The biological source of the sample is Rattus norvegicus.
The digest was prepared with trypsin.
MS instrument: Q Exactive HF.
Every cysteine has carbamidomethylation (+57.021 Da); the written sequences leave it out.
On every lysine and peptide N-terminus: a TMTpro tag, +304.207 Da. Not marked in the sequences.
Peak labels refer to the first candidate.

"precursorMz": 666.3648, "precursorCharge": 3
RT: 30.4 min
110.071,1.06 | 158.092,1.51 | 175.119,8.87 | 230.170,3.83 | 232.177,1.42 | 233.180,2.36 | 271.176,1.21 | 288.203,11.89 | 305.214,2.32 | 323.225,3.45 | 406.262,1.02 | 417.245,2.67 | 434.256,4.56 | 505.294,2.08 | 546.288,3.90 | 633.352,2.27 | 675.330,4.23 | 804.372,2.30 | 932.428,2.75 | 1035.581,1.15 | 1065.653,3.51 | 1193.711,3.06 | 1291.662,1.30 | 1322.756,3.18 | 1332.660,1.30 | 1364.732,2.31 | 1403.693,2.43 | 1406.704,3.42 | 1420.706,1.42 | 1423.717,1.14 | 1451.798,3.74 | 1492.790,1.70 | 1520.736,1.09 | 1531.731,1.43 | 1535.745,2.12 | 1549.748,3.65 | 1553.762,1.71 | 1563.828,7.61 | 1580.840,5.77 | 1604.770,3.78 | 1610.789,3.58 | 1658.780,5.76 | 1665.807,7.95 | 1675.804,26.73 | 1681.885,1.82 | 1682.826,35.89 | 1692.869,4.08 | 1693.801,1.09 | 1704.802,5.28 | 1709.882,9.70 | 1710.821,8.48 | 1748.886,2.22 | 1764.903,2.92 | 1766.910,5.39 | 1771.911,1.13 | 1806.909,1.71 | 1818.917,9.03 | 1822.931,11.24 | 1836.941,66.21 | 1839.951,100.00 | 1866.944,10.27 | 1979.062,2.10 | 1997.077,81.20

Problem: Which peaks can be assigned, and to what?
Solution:
* 1997.077 = parent
* 288.203 = y2
* 1709.882 = b9
* 175.119 = y1
* 1563.828 = y10
* 1580.840 = b8
* 434.256 = b1
* 675.330 = y5
* 1692.869 = b9-NH3
* 546.288 = y4
* 1451.798 = b7
* 1065.653 = b4
* 1322.756 = b6
* 1193.711 = b5
* 932.428 = y7
* 417.245 = y3
* 305.214 = cleaved tag
* 1364.732 = y8
* 804.372 = y6
* 633.352 = b3
* 505.294 = b2
* 1681.885 = a9
* 1492.790 = y9
* 158.092 = y1-NH3
* 271.176 = y2-NH3
* 406.262 = a1

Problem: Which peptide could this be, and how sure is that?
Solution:
1. EAQKQEEEELR (0.99)

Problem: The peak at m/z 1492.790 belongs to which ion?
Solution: m/z 1492.790 = y9; the last 9 residues (QKQEEEELR), charge 1+.

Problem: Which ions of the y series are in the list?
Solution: y1, y2, y3, y4, y5, y6, y7, y8, y9 and y10.

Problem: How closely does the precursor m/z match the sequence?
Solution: +0.2 ppm, based on a calculated m/z of 666.3647.